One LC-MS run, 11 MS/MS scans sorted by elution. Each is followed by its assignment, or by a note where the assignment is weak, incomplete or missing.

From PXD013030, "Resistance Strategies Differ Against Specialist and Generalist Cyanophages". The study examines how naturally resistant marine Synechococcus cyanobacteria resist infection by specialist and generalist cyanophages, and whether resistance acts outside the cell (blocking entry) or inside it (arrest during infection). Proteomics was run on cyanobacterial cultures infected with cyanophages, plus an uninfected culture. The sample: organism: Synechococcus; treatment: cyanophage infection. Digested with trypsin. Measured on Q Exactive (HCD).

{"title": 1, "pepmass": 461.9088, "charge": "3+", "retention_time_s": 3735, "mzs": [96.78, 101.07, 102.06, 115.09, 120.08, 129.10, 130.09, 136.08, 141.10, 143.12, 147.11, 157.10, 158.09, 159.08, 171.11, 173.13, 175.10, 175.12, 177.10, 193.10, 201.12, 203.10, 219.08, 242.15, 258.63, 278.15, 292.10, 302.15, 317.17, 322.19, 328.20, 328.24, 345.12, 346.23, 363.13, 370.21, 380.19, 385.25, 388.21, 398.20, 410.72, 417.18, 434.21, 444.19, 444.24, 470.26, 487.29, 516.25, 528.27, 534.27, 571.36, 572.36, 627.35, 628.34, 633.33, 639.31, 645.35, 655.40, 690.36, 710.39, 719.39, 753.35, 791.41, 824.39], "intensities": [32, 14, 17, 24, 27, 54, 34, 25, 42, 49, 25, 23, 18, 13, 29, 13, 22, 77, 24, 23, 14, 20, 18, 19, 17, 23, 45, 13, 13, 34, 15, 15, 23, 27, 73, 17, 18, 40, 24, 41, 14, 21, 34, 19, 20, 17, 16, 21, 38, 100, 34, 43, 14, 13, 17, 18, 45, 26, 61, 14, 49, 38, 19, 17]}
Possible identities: unidentified

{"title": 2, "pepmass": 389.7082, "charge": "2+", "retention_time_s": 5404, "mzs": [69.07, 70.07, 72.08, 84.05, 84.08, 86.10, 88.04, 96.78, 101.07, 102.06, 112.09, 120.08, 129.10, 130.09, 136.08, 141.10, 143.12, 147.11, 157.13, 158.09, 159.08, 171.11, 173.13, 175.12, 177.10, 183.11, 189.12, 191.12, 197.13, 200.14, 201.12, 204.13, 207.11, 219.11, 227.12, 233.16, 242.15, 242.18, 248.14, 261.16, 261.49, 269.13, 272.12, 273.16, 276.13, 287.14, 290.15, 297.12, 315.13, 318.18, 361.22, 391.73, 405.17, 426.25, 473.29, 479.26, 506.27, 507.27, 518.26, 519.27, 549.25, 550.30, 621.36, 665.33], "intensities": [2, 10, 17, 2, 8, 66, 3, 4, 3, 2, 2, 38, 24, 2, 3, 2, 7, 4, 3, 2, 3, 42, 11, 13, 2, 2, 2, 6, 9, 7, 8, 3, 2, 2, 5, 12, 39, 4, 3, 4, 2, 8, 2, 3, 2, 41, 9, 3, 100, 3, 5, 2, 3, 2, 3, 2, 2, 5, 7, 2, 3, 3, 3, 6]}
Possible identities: {"IGEAFGGK": 0.75}
Fragment assignments:
- 84.05: E-H2O immonium
- 84.08: K-NH3 immonium
- 86.10: L/I immonium
- 102.06: E immonium
- 120.08: F immonium
- 129.10: y1-H2O
- 130.09: y1-NH3
- 143.12: a2
- 147.11: y1
- 171.11: b2
- 204.13: y2
- 261.16: y3
- 276.13: AFG internal
- 479.26: y5
- 518.26: b5
- 665.33: y7

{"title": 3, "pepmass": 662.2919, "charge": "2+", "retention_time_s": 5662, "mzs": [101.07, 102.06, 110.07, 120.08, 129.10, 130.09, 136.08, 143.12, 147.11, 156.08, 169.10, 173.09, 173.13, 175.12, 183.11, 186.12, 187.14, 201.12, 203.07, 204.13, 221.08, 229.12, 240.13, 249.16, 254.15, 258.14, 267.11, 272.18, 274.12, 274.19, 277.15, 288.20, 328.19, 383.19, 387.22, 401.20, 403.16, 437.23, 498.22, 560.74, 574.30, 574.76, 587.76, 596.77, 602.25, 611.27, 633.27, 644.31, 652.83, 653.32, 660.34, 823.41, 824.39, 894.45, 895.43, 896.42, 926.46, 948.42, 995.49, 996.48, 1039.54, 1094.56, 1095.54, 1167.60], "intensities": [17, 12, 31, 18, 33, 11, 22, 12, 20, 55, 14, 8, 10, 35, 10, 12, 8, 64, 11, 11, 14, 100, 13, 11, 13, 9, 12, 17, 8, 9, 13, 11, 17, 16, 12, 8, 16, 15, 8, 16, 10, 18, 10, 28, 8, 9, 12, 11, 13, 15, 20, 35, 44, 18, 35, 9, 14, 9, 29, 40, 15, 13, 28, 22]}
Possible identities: no reliable match

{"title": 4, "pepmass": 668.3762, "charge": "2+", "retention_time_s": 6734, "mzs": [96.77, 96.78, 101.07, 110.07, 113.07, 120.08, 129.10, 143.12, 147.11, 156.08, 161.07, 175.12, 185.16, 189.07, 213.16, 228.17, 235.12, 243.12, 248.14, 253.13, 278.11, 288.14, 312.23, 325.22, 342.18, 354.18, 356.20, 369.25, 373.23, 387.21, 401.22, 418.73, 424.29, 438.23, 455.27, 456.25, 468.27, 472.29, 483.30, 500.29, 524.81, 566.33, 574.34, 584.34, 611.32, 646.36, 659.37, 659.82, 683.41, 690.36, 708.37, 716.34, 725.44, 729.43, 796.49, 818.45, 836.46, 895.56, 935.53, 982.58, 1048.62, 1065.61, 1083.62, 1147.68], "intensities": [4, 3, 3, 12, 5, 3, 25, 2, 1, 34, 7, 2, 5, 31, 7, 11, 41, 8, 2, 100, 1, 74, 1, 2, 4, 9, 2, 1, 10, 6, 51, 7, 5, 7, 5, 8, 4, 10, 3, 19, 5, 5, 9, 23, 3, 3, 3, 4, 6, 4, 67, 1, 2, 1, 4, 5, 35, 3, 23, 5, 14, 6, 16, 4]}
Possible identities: none found

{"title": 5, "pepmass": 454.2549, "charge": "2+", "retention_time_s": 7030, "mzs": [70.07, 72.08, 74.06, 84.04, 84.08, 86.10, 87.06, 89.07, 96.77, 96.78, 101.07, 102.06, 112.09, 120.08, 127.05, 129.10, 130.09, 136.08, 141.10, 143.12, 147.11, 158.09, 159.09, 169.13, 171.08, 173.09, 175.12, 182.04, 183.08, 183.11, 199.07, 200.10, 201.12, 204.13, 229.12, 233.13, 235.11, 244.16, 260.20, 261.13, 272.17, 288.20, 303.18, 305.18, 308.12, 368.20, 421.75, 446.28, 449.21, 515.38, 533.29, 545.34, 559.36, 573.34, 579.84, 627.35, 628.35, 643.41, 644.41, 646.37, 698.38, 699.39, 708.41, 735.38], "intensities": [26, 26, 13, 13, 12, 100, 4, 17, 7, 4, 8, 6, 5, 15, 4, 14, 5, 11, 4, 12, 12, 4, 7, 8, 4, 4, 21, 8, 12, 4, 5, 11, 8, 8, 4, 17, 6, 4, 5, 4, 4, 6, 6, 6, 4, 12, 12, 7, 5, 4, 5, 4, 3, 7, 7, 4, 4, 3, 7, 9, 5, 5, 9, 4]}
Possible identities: {"AQYVWIK": 0.85}
Cleavages seen: 4 of 6
Stretches of unproven order: A1-Q2, Y3-V4
Fragment assignments:
- 72.08: V immonium
- 84.04: Q-NH3 immonium
- 84.08: K-NH3 immonium
- 86.10: L/I immonium
- 101.07: Q immonium
- 129.10: y1-H2O
- 130.09: y1-NH3
- 136.08: Y immonium
- 147.11: y1
- 159.09: W immonium
- 183.08: b2-NH3
- 200.10: b2
- 260.20: y2
- 446.28: y3
- 449.21: YVW internal
- 708.41: y5

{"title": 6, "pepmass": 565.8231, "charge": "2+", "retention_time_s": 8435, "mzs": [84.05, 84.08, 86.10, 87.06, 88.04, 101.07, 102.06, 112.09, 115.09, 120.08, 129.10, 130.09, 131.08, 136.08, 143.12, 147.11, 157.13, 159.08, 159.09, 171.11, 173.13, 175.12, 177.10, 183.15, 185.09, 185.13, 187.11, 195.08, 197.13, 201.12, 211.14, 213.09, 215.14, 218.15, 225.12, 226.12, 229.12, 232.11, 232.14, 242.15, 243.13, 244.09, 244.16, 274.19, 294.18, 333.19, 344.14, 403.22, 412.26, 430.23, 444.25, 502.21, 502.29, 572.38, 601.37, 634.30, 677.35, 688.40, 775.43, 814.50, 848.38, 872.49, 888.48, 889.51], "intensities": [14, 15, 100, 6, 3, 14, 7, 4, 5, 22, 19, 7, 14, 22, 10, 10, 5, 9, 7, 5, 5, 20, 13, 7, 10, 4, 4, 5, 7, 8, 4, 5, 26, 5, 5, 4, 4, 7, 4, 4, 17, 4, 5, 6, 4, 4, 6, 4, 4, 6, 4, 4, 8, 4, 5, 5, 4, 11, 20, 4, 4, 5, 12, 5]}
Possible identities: none found

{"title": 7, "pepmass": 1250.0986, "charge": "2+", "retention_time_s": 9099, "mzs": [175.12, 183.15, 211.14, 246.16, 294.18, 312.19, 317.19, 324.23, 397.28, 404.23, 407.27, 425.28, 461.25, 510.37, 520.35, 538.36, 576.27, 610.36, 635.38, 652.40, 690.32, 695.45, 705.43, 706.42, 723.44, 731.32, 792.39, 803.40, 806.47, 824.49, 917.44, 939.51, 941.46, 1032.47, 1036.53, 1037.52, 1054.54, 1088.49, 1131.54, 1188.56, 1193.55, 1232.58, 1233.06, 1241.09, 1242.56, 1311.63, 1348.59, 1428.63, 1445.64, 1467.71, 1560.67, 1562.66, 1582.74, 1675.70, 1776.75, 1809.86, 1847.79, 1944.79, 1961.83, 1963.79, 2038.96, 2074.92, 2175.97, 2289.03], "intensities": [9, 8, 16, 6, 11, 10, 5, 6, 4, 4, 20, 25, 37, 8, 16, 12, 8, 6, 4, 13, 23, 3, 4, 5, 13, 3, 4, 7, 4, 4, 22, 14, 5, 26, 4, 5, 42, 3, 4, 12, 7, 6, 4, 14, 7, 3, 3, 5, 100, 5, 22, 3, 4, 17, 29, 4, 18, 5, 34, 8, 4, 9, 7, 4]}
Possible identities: no confident match

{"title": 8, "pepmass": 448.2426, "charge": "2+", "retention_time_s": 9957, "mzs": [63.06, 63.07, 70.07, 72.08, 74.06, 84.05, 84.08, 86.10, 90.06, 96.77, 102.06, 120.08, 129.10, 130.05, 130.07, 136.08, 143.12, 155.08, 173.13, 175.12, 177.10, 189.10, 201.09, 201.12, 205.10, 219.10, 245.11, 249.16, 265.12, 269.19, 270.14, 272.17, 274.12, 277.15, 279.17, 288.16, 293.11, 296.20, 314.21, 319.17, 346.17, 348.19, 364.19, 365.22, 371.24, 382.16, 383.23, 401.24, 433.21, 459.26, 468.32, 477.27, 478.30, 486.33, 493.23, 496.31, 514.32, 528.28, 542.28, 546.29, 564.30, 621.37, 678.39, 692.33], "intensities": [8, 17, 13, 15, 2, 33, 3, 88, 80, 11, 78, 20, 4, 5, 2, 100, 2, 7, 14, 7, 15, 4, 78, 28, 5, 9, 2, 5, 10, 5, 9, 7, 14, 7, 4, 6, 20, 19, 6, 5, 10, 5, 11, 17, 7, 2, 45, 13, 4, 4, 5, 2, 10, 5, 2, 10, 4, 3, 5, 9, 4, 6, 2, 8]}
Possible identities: {"LSISLYEA": 0.80}
Fragment assignments:
- 84.05: E-H2O immonium
- 86.10: L/I immonium
- 90.06: y1
- 102.06: E immonium
- 136.08: Y immonium
- 173.13: a2
- 201.09: y2-H2O
- 201.12: b2
- 219.10: y2
- 249.16: LY-CO internal
- 265.12: YE-CO internal
- 270.14: SIS-H2O internal
- 277.15: LY internal
- 288.16: SIS internal
- 293.11: YE internal
- 296.20: b3-H2O
- 314.21: b3
- 346.17: SLY-H2O internal
- 364.19: SLY internal
- 382.16: y3
- 383.23: b4-H2O
- 401.24: b4
- 477.27: ISLY internal
- 486.33: a5
- 493.23: SLYE internal
- 496.31: b5-H2O
- 514.32: b5

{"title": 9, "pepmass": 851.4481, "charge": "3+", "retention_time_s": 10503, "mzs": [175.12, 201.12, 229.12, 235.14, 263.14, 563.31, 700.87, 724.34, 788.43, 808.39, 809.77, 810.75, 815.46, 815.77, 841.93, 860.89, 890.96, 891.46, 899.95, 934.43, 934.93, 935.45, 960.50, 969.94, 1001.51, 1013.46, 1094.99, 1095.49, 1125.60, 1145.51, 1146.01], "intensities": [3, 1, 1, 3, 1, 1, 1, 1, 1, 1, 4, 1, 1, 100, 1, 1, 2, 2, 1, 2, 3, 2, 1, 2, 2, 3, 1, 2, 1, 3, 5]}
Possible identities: unidentified

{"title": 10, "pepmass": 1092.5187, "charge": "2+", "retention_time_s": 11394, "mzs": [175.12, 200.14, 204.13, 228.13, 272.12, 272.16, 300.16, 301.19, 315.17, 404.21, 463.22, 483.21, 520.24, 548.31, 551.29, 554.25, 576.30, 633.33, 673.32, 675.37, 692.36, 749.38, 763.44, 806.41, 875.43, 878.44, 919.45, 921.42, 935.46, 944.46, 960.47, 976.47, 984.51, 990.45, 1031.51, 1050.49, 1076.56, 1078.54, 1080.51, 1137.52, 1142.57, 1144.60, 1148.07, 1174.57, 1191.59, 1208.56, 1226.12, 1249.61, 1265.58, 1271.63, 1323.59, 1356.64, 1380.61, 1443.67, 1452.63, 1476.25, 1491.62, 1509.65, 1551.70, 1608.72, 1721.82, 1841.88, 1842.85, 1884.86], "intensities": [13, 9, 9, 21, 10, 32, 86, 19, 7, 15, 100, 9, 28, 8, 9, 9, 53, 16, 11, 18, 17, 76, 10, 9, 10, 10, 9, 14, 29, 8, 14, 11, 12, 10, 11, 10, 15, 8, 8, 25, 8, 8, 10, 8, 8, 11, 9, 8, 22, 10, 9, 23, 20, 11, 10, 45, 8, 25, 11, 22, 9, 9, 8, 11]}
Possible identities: no confident match

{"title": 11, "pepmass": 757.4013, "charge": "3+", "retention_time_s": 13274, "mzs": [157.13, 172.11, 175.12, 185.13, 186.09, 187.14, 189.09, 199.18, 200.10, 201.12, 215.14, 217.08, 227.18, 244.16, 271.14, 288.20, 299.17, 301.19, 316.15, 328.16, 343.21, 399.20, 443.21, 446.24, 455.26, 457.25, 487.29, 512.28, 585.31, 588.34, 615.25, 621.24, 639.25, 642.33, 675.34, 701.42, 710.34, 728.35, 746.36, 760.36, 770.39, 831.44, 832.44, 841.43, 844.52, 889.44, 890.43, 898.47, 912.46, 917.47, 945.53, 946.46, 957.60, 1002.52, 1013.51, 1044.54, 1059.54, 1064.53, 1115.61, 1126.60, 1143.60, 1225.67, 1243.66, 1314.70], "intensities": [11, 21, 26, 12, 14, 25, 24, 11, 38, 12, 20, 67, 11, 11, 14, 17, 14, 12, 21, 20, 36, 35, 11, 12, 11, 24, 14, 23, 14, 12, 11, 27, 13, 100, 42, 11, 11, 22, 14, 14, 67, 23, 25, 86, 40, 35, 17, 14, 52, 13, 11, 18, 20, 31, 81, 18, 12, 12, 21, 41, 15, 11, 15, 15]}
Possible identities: no peptide assigned